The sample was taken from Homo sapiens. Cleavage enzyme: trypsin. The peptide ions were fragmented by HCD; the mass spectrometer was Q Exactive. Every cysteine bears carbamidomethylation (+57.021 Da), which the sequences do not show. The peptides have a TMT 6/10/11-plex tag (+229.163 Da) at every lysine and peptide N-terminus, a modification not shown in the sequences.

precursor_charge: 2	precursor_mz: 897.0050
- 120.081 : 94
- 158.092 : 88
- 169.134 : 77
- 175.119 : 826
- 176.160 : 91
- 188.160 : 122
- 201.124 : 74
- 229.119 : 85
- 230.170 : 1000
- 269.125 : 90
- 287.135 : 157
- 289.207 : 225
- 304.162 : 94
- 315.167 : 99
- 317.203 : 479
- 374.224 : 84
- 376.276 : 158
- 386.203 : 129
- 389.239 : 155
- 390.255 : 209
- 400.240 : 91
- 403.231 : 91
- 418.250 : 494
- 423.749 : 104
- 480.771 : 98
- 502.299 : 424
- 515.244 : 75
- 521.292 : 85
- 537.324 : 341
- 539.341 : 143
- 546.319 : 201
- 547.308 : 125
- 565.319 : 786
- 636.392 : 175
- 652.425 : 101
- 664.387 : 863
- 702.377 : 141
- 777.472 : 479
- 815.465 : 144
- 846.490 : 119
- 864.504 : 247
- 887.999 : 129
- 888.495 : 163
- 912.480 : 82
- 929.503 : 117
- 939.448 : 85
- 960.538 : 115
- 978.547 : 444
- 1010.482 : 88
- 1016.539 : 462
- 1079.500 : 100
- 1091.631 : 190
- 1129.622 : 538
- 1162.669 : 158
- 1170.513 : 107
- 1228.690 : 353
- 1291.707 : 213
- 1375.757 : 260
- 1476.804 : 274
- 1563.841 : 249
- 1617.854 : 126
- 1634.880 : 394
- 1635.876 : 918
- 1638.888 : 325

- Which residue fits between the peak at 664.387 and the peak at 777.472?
  Delta = 113.085; match: leucine or isoleucine (L/I) (residue mass 113.084).

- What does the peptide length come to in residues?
  Residue count: 14.

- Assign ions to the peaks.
    175.119 y_1
  304.162 y_2
  403.231 y_3
  502.299 y_4
  702.377 y_6
  815.465 y_7
  929.503 y_8
  1016.539 y_9
  1129.622 y_10
  1228.690 y_11
  1375.757 y_12
  1476.804 y_13
  317.203 b_1
  418.250 b_2
  565.319 b_3
  664.387 b_4
  777.472 b_5
  864.504 b_6
  978.547 b_7
  1091.631 b_8
  1162.669 b_9
  1291.707 b_10
  158.092 y_1-NH3
  287.135 y_2-NH3
  386.203 y_3-NH3
  912.480 y_8-NH3
  400.240 b_2-H2O
  547.308 b_3-H2O
  846.490 b_6-H2O
  960.538 b_7-H2O
  289.207 a_1
  390.255 a_2
  537.324 a_3
  636.392 a_4
  887.999 precursor-H2O^2
  888.495 precursor-NH3^2
  201.124 internal-LS
  229.119 internal-EV
  315.167 internal-LSN
  120.081 imm(F)
  230.170 tag ion

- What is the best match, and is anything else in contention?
  * STFVLSNLAEVVER [99%]

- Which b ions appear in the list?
  b1, b2, b3, b4, b5, b6, b7, b8, b9 and b10.

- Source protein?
  F-box only protein 22 (FBXO22, Q8NEZ5), residues 19 to 32.

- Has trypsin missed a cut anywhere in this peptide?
  No.